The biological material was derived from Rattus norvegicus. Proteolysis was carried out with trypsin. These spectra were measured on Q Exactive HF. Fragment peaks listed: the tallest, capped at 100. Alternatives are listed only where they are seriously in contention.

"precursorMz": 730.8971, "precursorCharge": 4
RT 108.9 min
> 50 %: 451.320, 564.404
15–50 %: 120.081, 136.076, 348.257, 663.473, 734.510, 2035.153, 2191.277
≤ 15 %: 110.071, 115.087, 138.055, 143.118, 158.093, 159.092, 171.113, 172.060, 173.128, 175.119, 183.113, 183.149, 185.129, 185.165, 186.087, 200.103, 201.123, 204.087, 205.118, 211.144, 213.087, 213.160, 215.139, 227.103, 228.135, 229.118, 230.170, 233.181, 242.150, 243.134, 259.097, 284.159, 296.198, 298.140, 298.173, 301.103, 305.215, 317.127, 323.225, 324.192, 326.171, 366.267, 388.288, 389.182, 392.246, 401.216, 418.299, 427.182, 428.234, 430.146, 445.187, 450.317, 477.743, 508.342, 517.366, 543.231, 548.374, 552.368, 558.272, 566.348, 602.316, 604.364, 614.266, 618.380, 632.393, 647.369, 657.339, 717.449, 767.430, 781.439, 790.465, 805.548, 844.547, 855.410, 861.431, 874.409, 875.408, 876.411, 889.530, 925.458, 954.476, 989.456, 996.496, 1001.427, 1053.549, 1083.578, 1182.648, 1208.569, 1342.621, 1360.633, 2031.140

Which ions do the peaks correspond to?
y1 +K(+304.21) 451.320, y2 +L 564.404, y3 +V 663.473, y4 +A 734.510, y5 +A 805.548, b2 +NA 186.087, b3 +M 317.127, b4 +Q 445.187, b5 +I 558.272, b6 +V 657.339, b8 +GF 861.431, b13 1360.633, b13-H2O 1342.621, a2 158.093, int(VAA) 242.150, int(PEA) 298.140, int(PEAE) 427.182, imm F 120.081, cleaved tag 305.215

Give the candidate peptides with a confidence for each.
  NAMQIVGFSDPEAESVLEVVAAVLK(+304.21), firm, 99%

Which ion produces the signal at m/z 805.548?
m/z 805.548: y5, the last 5 residues (AAVLK), charge 1+.

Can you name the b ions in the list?
b2, b3, b4, b5, b6, b8 and b13.

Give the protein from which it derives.
Unconventional myosin-Ib (Myo1b, Q05096), residues 256 to 280.